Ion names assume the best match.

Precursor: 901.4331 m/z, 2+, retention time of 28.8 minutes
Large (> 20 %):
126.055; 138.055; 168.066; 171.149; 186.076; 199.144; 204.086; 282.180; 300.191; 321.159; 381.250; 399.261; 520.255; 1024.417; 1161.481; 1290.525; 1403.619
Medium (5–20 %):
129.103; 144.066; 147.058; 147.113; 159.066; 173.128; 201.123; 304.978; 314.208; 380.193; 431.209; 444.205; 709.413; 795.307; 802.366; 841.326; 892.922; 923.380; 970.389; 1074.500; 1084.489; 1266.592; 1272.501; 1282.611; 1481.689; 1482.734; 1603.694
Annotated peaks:
- y1 +K, 147.113
- y2 +C(+71.04), 321.159
- y4 +AQ, 520.255
- y6 +C(+57.02)D, 795.307
- y7 +Q, 923.380
- y8 +T, 1024.417
- y9 +H, 1161.481
- y10 +E, 1290.525
- y11 +I, 1403.619
- y13 +TV, 1603.694
- y13++, 802.366
- b2 +VV, 199.144
- b3 +T, 300.191
- b4 +V, 399.261
- b11, 1282.611
- b13 +AQ, 1481.689
- y1-H2O, 129.103
- y3-H2O, 431.209
- y10-H2O, 1272.501
- b3-H2O, 282.180
- b4-H2O, 381.250
- a2, 171.149
- parent-NH3++, 892.922
- int(VT-CO), 173.128
- int(VT), 201.123
- int(TVI), 314.208
- int(IEH), 380.193
Best candidate: VVTVIEHTQC(+57.02)DAQC(+71.04)K (confidence 0.90)
Modified residues: carbamidomethylation on C10 and propionamide on C14; Chemical formula: C74H124N22O26S2; Theoretical neutral mass: 1800.8499 Da; Error: +1.0 ppm; Matched intensity: 63%; Precursor neutral mass: 1800.852 Da

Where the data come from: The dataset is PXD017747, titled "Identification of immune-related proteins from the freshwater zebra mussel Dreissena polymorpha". organism=Dreissena polymorpha. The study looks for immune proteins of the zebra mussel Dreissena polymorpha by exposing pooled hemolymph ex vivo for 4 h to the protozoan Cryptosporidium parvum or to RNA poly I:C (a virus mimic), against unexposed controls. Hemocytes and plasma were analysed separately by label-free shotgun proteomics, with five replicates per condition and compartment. The proteins were cleaved with trypsin. Acquired on Q Exactive HF.